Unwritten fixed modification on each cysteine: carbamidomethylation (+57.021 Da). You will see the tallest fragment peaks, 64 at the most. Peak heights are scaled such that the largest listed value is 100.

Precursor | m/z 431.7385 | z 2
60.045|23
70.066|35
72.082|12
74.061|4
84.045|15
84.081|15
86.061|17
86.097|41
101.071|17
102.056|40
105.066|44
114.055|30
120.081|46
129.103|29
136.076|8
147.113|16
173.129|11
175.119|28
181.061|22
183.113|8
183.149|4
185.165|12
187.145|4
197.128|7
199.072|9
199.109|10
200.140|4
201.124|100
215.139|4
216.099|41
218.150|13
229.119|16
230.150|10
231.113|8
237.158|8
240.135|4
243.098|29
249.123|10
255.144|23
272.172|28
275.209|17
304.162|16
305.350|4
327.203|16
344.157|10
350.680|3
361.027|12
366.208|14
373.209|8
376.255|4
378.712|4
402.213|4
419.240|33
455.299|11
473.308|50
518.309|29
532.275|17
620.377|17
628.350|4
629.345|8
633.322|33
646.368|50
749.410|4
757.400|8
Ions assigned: [(147.113, "y1 +K"), (275.209, "y2 +K"), (376.255, "y3 +T"), (473.308, "y4 +P"), (237.158, "y4 2+"), (620.377, "y5 +F"), (114.055, "b1 +[Acetyl]-A"), (243.098, "b2 +E"), (129.103, "y1-H2O"), (455.299, "y4-H2O"), (366.208, "y6-H2O 2+"), (86.061, "a1"), (327.203, "internal-PTK"), (70.066, "imm. P"), (74.061, "imm. T"), (84.045, "imm. E-H2O"), (84.081, "imm. K-NH3"), (102.056, "imm. E"), (120.081, "imm. F")]
First choice: [Acetyl]-AEFPTKK (95%)
Modifications: acetylation on the N-terminus | Observed mass: 861.462 Da
Looks chimeric with: SQQVFPR (2+), giving y1 175.119, b2 216.099, y2 272.172, b3 344.157, y3 419.240, y4 518.309, y5 646.368

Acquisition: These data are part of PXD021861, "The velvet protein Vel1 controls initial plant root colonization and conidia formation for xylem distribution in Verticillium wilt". Sample species: Verticillium dahliae JR2. Conditions of this sample: strain: JR2; material: vegetative mycelium; medium: potato dextrose medium; time: 72 h growth; extract: GFP-Trap affinity pull-down eluate. The protease here was trypsin. Mass spectrometer: Q Exactive HF. Fragmentation method: HCD.